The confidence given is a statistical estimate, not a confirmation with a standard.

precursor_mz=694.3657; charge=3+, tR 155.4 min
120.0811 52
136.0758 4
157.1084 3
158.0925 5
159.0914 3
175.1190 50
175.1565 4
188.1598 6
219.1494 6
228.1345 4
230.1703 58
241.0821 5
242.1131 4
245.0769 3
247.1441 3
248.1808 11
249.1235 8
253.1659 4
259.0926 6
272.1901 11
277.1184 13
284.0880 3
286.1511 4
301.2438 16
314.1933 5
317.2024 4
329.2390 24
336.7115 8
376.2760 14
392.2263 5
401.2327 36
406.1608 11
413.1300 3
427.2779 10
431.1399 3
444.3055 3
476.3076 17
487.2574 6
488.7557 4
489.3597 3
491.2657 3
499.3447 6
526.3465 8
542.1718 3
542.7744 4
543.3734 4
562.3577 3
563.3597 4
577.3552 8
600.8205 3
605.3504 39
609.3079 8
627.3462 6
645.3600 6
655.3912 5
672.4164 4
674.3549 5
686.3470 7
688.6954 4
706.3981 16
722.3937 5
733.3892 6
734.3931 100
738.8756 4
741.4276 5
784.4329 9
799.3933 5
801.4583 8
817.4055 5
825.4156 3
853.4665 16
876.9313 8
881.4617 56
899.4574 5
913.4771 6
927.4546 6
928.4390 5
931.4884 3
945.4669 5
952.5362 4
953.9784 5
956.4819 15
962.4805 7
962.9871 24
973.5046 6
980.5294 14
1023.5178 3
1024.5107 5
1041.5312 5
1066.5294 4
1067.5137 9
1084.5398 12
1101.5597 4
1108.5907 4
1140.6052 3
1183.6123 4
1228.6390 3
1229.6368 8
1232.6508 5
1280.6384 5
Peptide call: [TMT6plex]-VFEEFVQGDEEVLRR
Posterior probability: 99%
Other contenders: none
Formula: C90[13C]4H146N23[15N]O29; Monoisotopic mass: 2080.0792 Da; Matched intensity: 75%; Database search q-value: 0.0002; Source protein: Inositol-trisphosphate 3-kinase A (ITPKA, P23677); Species: Homo sapiens
Fragment annotation: {"120.0811": "Imm-F", "157.1084": "y1-18", "158.0925": "y1-17", "175.1190": "y1", "219.1494": "internal FV-28", "228.1345": "internal VQ", "230.1703": "whole tag", "241.0821": "internal EE-18", "245.0769": "internal DE", "247.1441": "internal FV", "249.1235": "internal FE-28", "259.0926": "internal EE", "272.1901": "y4(2+)", "277.1184": "internal FE", "301.2438": "a1", "314.1933": "y2-17", "329.2390": "b1", "336.7115": "y5(2+)", "392.2263": "y6-18(2+)", "401.2327": "y6(2+)", "406.1608": "internal FEE", "427.2779": "y3-17", "431.1399": "internal GDEE", "444.3055": "y3", "476.3076": "b2", "487.2574": "y8(2+)", "526.3465": "y4-17", "542.7744": "y9-17(2+)", "543.3734": "y4", "577.3552": "a3", "600.8205": "y10(2+)", "605.3504": "b3", "655.3912": "y5-17", "672.4164": "y5", "674.3549": "y11(2+)", "688.6954": "precursor-17(3+)", "706.3981": "a4", "734.3931": "b4", "738.8756": "y12(2+)", "784.4329": "y6-17", "801.4583": "y6", "853.4665": "a5", "876.9313": "y14(2+)", "881.4617": "b5", "899.4574": "y7-17", "952.5362": "a6", "956.4819": "y8-17", "973.5046": "y8", "980.5294": "b6", "1084.5398": "y9-17", "1101.5597": "y9", "1108.5907": "b7", "1183.6123": "y10-17", "1280.6384": "b9"}

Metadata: Species sampled: Homo sapiens. Proteolysis was carried out with trypsin. Spectra from Q Exactive, fragmentation method HCD.